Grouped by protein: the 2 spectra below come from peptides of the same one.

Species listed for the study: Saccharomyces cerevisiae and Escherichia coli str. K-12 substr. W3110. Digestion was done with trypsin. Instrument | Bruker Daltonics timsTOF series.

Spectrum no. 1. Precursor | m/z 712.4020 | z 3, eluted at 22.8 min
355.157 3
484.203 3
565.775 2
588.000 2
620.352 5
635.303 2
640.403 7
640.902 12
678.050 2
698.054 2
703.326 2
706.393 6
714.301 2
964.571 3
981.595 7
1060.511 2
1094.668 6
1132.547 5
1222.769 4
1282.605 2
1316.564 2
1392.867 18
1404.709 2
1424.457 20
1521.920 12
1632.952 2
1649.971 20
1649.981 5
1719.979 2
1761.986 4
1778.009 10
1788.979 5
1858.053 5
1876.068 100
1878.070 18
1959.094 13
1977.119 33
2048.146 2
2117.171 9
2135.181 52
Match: SATPEQELGKLPLGSRPAKR, probability 0.99
Annotated peaks: 1876.068 (y17), 2135.181 (p), 1977.119 (y18), 1392.867 (y13), 1959.094 (y18-H2O), 1521.920 (y14), 640.403 (y12++), 981.595 (y9), 706.393 (p-H2O+++), 1094.668 (y10), 1858.053 (y17-H2O), 1649.981 (y15), 1222.769 (y11), 1761.986 (y16-NH3), 355.157 (internal PEQ), 964.571 (y9-NH3), 484.203 (internal PEQE), 1632.952 (y15-NH3), 1404.709 (b14-NH3), 2048.146 (y19)

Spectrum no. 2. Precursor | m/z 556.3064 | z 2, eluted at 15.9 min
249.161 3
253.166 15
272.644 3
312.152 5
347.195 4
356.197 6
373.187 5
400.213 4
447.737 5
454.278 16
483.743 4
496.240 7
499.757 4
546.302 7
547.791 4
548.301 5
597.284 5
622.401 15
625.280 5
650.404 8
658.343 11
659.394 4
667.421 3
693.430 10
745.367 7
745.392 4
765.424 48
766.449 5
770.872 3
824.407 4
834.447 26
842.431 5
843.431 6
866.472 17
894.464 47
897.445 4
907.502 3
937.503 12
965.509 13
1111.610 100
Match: LRPSPVDEAK, probability 0.99
Annotated peaks: 1111.610 (p), 765.424 (b7), 894.464 (b8), 866.472 (a8), 454.278 (b4), 622.401 (a6), 253.166 (b2-NH3), 965.509 (b9), 658.343 (y6), 650.404 (b6), 496.240 (internal PSPVD), 745.367 (y7), 843.431 (y8 isotope), 842.431 (y8), 625.280 (internal PSPVDE), 373.187 (y7++), 447.737 (b8++), 547.791 (p-NH3++), 824.407 (y8-H2O), 499.757 (y9++), 347.195 (y3)

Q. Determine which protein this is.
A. Phosphoenolpyruvate carboxylase (ppc, Q8X743, Escherichia coli).

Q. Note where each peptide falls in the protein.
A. LRPSPVDEAK (194-203), SATPEQELGKLPLGSRPAKR (684-703).

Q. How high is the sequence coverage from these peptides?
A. 30 of 883 residues covered (3%).